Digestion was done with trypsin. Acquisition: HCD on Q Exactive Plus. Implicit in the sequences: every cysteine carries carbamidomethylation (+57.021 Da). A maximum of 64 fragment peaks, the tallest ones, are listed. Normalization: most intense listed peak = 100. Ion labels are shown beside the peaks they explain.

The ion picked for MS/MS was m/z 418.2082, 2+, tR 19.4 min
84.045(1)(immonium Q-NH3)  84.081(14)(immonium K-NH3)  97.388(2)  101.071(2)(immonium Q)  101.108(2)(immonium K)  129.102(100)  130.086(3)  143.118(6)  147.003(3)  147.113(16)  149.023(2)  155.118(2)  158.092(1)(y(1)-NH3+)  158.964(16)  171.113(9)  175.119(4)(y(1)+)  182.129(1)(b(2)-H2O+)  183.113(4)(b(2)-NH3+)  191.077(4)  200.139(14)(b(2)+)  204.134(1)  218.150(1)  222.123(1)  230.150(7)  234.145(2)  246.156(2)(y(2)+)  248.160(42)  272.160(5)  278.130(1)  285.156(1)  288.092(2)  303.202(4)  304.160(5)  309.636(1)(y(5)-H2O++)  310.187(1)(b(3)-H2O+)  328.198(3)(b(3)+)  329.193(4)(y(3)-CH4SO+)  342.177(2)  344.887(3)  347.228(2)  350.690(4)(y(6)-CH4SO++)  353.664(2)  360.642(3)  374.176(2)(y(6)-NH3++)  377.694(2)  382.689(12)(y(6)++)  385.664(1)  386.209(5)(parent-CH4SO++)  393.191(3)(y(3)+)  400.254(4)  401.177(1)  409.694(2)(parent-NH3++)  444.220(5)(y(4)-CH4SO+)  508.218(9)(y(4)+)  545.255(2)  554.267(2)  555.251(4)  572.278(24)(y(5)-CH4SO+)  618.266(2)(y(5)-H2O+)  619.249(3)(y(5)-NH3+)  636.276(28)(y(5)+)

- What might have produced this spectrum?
  AKQDM(ox)AR (prob. 0.99)

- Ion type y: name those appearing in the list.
  y1, y2, y3, y4, y5 and y6.

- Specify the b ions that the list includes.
  b2 and b3.

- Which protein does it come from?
  Keratin, type II cytoskeletal 75 (KRT75, O95678), residues 423 to 429; it is shared, with other genes numbering 4.

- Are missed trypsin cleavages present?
  The count is 1, after K2.